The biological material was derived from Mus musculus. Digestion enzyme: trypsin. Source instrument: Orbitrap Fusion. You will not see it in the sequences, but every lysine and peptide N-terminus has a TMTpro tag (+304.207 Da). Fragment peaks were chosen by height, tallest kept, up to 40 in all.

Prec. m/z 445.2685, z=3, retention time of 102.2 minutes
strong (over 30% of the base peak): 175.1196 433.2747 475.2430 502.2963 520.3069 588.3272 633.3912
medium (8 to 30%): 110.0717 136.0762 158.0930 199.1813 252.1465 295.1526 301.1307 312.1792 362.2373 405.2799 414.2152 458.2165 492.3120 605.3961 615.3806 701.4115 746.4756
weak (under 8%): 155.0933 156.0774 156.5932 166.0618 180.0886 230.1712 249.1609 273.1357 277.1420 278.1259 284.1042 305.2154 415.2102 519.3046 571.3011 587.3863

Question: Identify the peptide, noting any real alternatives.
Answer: GASLLLYHR (confidence 0.99)

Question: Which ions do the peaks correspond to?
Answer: immonium H = 110.0717; immonium Y = 136.0762; y2++ = 156.5932; y1-NH3 = 158.0930; y1 = 175.1196; internal YH-CO = 273.1357; y2-NH3 = 295.1526; internal YH = 301.1307; whole tag = 305.2154; y2 = 312.1792; b1 = 362.2373; a2 = 405.2799; internal LYH = 414.2152; b2 = 433.2747; y3-NH3 = 458.2165; y3 = 475.2430; a3 = 492.3120; b3-H2O = 502.2963; b3 = 520.3069; y4-NH3 = 571.3011; y4 = 588.3272; a4 = 605.3961; b4-H2O = 615.3806; b4 = 633.3912; y5 = 701.4115; b5 = 746.4756

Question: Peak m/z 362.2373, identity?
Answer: m/z 362.2373 is assigned as b1, that is, the first residue (G), charge 1+.

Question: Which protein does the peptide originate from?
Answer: SLIT-ROBO Rho GTPase-activating protein 1 (Srgap1, Q91Z69), residues 744 to 752; the same sequence is also encoded elsewhere (other genes: 1).

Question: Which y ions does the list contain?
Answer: y1, y2, y3, y4 and y5.

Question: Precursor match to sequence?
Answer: Theoretical m/z = 445.2686, thus error = -0.1 ppm.